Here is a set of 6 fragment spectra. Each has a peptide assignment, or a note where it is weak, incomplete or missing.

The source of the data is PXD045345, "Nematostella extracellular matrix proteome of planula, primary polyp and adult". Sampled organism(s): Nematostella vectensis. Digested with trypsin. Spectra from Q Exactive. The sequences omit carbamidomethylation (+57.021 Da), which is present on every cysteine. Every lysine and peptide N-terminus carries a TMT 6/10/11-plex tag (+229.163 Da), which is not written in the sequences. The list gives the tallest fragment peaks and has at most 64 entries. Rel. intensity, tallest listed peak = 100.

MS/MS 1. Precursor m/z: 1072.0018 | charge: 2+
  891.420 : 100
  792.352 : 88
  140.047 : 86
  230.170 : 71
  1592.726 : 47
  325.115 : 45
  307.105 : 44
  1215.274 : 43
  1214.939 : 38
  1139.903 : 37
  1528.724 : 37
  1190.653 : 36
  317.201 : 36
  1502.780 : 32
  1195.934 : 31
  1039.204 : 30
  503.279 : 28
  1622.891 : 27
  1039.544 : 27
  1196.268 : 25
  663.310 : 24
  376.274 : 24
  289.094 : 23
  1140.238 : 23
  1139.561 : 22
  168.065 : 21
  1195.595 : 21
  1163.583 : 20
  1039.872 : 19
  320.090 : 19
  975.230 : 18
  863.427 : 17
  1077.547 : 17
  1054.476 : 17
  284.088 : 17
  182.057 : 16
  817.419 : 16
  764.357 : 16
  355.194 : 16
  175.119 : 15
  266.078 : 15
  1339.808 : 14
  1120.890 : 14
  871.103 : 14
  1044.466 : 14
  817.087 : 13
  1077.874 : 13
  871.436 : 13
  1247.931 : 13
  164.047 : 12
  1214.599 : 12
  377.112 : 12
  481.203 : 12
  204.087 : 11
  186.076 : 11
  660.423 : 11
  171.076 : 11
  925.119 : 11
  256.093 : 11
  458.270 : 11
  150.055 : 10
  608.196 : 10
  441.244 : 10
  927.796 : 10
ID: none found

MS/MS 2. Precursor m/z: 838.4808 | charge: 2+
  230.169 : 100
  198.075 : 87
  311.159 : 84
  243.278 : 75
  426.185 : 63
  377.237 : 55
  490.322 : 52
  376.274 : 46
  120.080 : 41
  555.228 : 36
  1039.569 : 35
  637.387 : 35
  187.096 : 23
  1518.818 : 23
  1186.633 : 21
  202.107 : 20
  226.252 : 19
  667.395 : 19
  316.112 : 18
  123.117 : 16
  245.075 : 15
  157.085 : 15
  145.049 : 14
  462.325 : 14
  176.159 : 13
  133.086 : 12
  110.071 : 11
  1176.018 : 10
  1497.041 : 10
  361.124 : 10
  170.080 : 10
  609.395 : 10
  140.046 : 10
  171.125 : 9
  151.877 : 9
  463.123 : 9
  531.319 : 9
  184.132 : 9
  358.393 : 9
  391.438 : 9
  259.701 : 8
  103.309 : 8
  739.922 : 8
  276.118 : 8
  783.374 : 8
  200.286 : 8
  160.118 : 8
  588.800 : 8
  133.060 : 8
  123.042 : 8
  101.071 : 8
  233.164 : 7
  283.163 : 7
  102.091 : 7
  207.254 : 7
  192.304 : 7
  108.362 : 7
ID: FIFPFQYQK [possible]
Interpreted peaks:
Q immonium 101.071
F immonium 120.080
intact tag 230.169
y1 376.274
b1 377.237
a2 462.325
b2 490.322
a3 609.395
b3 637.387
y3 667.395
y6 1039.569
y7 1186.633

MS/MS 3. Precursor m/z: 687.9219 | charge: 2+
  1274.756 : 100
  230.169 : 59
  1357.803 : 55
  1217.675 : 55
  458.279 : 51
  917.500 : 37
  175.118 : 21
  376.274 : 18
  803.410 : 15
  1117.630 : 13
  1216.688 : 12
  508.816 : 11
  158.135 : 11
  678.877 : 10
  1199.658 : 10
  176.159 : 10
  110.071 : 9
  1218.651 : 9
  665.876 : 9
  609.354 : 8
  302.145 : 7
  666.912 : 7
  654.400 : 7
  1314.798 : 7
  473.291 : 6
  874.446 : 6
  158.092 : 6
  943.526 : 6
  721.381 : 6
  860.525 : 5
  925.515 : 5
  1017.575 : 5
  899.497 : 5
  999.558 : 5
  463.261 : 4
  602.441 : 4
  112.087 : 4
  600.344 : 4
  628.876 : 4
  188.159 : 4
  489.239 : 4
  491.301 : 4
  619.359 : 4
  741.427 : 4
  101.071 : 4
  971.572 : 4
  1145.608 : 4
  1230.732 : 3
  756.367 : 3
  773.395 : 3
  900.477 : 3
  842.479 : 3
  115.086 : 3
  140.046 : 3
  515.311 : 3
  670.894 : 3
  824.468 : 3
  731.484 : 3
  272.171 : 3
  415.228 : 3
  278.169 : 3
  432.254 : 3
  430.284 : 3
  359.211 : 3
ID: none found

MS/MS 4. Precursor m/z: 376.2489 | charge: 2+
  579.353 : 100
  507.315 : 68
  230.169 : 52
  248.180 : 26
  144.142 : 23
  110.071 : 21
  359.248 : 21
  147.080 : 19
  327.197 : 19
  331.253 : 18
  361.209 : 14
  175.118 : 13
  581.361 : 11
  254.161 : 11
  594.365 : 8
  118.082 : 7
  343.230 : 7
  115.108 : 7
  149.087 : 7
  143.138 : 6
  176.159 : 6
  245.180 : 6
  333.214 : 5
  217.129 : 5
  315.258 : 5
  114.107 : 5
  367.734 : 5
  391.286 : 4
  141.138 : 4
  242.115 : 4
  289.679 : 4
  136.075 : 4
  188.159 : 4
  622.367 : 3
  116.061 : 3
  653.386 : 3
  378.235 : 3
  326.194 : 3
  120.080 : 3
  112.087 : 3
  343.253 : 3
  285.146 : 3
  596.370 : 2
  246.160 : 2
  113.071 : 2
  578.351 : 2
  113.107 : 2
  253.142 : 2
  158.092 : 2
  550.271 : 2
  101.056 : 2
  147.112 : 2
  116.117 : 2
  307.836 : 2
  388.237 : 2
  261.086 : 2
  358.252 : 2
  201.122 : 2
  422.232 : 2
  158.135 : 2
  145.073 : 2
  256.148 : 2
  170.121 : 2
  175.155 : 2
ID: no peptide assigned

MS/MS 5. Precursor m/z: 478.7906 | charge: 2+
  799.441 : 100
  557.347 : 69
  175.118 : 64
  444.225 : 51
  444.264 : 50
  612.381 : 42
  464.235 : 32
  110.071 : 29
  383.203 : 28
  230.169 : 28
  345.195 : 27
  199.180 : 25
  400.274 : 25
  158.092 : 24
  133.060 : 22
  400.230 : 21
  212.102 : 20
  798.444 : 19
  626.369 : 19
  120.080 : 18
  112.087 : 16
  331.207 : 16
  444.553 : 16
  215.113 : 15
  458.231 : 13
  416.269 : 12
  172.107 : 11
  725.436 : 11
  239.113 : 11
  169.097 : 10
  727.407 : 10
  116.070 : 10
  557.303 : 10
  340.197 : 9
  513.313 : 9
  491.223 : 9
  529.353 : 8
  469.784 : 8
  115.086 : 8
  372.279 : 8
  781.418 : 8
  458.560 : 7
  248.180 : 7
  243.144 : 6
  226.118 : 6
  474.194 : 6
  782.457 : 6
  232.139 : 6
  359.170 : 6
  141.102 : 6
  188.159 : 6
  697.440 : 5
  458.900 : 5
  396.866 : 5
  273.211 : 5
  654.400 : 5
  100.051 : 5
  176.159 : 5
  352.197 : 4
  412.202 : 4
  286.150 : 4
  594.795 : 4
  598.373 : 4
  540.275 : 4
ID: DVIPAGR [probable]
Modifications: only the fixed ones; Formula: C39[13C]4H74N11[15N]O12; Calculated monoisotopic mass: 955.5654 Da; Bonds covered: 6 of 6
Interpreted peaks:
R-NH3 immonium 112.087
y1-NH3 158.092
y1 175.118
y2-NH3 215.113
int(PAG) 226.118
intact tag 230.169
y2 232.139
y3-NH3 286.150
b1 345.195
y4-NH3 383.203
y4 400.230
a2 416.269
b2 444.264
precursor-H2O^2+ 469.784
y5 513.313
a3 529.353
b3 557.347
y6 612.381
b4 654.400
a5 697.440
b5 725.436
b6 782.457

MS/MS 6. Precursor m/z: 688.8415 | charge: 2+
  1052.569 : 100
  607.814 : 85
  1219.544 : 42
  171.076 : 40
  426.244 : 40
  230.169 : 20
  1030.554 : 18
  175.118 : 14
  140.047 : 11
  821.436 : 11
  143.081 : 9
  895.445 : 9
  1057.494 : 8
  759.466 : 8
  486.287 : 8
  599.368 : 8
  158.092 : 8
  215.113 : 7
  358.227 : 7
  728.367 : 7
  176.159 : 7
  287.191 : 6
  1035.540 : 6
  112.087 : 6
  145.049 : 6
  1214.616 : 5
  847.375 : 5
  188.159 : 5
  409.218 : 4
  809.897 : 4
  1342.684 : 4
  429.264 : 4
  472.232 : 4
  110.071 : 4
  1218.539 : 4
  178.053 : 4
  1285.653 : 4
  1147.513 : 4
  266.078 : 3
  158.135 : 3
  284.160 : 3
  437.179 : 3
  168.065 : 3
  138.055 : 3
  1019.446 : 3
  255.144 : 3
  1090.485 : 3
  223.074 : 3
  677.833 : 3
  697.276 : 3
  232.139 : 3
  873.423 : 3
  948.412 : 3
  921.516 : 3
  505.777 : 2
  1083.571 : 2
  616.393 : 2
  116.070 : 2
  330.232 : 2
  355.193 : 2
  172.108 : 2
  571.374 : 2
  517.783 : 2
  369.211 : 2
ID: unassigned